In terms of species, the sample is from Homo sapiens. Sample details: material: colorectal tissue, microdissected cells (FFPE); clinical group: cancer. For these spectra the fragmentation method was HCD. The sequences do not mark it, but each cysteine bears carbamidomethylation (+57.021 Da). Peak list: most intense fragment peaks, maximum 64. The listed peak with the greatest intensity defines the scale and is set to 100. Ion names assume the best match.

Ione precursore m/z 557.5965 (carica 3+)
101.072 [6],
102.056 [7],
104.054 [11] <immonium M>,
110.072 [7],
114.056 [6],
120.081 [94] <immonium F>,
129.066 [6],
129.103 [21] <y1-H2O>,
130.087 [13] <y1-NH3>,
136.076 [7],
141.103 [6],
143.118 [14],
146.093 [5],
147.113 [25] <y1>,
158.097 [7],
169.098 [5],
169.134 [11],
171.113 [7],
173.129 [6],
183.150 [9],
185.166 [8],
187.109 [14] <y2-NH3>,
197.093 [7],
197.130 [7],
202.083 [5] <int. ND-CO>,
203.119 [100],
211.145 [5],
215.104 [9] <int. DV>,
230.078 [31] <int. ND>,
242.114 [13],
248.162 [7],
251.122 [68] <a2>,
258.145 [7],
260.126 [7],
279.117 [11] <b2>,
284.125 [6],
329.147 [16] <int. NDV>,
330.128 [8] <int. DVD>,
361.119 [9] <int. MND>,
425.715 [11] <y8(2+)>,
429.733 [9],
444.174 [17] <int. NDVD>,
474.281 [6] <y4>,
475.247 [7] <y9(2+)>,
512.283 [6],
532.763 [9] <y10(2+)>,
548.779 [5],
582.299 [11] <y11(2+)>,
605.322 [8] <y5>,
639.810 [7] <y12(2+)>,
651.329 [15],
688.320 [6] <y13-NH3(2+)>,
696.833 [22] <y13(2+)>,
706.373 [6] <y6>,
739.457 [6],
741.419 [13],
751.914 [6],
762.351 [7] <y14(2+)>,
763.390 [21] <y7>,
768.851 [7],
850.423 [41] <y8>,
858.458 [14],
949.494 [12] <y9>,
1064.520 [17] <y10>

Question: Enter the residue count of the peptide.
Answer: The peptide is 15 residues long.

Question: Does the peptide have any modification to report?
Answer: No modification to report.

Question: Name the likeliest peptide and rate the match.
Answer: FMNDVDVSGTMNRGK - firm

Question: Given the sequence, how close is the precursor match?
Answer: Compared with the calculated m/z (557.5924), the error amounts to +7.4 ppm.

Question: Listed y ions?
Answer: y1, y4, y5, y6, y7, y8, y9, y10, y11, y12, y13 and y14.

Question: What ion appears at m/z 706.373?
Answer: m/z 706.373 is identified as y6, representing the last 6 residues (TMNRGK), charge 1+.